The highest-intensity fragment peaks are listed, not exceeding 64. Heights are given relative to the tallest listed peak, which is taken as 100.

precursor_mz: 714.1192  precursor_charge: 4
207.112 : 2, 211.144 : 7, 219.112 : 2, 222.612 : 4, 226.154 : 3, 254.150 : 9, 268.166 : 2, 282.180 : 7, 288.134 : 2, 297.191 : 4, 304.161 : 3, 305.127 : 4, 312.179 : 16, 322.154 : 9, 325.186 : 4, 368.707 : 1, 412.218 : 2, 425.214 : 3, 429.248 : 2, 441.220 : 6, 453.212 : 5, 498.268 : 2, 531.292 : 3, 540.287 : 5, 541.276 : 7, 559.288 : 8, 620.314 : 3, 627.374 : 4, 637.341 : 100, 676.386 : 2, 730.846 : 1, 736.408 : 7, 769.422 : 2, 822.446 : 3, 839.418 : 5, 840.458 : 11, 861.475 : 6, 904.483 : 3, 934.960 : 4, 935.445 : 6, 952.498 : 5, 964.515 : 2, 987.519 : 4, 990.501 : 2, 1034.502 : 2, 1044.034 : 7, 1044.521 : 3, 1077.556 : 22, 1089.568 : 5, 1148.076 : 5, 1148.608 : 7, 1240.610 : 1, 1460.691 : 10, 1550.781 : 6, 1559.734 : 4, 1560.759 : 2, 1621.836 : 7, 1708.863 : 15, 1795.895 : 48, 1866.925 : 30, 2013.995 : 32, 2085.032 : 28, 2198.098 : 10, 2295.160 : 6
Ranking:
1. GPVASFPLAFASSASLRDDEVVPVEHR	0.99
Elemental formula: C127H197N35O40
Monoisotopic mass: 2852.4457 Da
Mass error: +0.7 ppm
Matched intensity: 76%
Bonds covered: 18 of 26
Neutral mass: 2852.448 Da
Fragment matches: 211.144 -> internal-PL, 219.112 -> internal-AF, 226.154 -> a(3), 254.150 -> b(3), 268.166 -> internal-PVA, 282.180 -> internal-PLA, 297.191 -> a(4), 312.179 -> y(2), 325.186 -> b(4), 368.707 -> y(6)^2, 412.218 -> b(5), 429.248 -> internal-FPLA, 441.220 -> y(3), 531.292 -> a(6), 540.287 -> y(4), 541.276 -> y(14)^3, 559.288 -> b(6), 620.314 -> y(5)-NH3, 637.341 -> y(5), 736.408 -> y(6), 769.422 -> b(8), 822.446 -> b(9)-H2O, 840.458 -> b(9), 964.515 -> y(8), 987.519 -> b(10), 1034.502 -> y(19)-NH3^2, 1148.076 -> y(21)^2, 1550.781 -> y(13), 1621.836 -> y(14), 1708.863 -> y(15), 1795.895 -> y(16), 1866.925 -> y(17), 2013.995 -> y(18), 2085.032 -> y(19), 2198.098 -> y(20), 2295.160 -> y(21)

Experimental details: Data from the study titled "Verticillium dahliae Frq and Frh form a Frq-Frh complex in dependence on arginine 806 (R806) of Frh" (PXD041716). Species sampled: Verticillium dahliae JR2. Recorded for this sample: strain: JR2; material: mycelium; medium: simulated xylem medium; time: 2 days; extract: GFP pull-down eluate. The protease used was trypsin. MS used: Q Exactive HF. Peaks come from MaxQuant's processed lists, in which most multiply charged fragments are given as 1+.